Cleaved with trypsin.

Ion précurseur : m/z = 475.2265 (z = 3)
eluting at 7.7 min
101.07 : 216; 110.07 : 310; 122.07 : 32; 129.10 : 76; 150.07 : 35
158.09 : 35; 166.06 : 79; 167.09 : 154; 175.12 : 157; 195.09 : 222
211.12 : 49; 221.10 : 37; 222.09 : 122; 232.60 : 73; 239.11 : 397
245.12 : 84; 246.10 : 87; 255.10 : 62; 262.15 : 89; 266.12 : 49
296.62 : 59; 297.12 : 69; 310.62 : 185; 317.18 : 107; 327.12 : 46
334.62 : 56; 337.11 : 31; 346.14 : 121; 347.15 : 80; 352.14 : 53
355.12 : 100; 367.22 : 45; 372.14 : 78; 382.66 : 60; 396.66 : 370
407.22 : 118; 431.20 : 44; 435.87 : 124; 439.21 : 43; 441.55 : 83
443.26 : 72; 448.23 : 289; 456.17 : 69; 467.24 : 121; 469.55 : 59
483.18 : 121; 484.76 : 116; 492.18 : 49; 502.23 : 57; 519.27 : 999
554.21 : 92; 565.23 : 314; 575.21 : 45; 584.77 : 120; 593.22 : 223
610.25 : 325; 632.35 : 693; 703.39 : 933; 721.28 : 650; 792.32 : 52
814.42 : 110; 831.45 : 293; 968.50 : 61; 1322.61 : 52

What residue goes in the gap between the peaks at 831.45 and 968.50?
The gap amounts to 137.05; the matching residue is histidine (H) at residue mass 137.06.

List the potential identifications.
THGC[Carbamidomethyl]HQAIAWSR
Reliability: 0.99

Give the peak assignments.
110.07 = imm H; 158.09 = y1-NH3; 167.09 = int. HG-CO; 175.12 = y1; 195.09 = int. HG; 211.12 = a2; 221.10 = b2-H2O; 239.11 = b2; 245.12 = y2-NH3; 262.15 = y2; 266.12 = int. HQ; 297.12 = b5²⁺; 352.14 = b6-H2O²⁺; 355.12 = int. HGC[Carbamidomethyl]; 396.66 = b7²⁺; 407.22 = y7-H2O²⁺; 431.20 = y3-NH3; 441.55 = y11³⁺; 448.23 = y3; 456.17 = b4; 469.55 = parent-NH3³⁺; 483.18 = int. GC[Carbamidomethyl]HQ; 484.76 = y8²⁺; 492.18 = int. HGC[Carbamidomethyl]H; 519.27 = y4; 565.23 = a5; 575.21 = b5-H2O; 584.77 = y10-NH3²⁺; 593.22 = b5; 632.35 = y5; 703.39 = y6; 721.28 = b6; 792.32 = b7; 814.42 = y7-NH3; 831.45 = y7; 968.50 = y8; 1322.61 = y11